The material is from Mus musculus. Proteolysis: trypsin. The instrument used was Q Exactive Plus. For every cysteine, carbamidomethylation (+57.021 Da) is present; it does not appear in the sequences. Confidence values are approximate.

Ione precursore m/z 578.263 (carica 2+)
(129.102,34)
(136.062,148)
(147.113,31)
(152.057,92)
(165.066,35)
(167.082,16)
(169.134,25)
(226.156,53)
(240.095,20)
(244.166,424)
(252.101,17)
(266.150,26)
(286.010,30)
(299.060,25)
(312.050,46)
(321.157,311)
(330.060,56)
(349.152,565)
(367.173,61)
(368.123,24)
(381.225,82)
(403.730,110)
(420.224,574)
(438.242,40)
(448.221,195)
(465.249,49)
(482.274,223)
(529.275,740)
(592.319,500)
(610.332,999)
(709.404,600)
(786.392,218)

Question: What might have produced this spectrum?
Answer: (-17.03)-QAS(+79.97)PVQTHPK
Est. probability: 99%

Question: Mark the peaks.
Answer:
y5	610.332
prec-H3PO4^2	529.275
y6	709.404
b4-H3PO4	349.152
y5-H2O	592.319
y2	244.166
y4	482.274
b5-H3PO4	448.221
y7^2	403.730
y3	381.225
internal QTH	367.173
y2-H2O	226.156
y4-NH3	465.249
y8-H3PO4^2	438.242
b2-H2O	165.066
y1-H2O	129.102
y1	147.113
b3-H3PO4	252.101

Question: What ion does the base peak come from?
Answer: It is y5 at m/z 610.332: the last 5 residues (QTHPK), charge 1+.

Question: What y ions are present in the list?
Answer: y1, y2, y3, y4, y5, y6 and y7.